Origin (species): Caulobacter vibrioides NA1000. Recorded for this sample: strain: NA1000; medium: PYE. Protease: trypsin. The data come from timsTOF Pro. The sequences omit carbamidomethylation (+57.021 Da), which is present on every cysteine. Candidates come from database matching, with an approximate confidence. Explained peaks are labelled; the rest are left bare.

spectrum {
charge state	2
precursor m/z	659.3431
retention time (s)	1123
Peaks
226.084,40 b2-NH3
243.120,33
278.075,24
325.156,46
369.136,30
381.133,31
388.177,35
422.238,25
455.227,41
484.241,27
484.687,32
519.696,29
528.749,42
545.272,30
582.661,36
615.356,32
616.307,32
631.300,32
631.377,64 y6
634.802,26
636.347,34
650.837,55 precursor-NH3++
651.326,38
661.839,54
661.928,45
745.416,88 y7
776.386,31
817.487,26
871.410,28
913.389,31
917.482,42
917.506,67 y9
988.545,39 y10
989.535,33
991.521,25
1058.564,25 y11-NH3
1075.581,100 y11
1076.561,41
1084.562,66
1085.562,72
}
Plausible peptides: {"NQSATANSINAVK": "fairly high, 90%"}
Chemical formula: C53H92N18O21; Bond coverage: 5 of 12; Source protein: Flagellin FljO (fljO, O52531); Residues: 54-66; Species: Caulobacter vibrioides; Observed mass: 1316.672 Da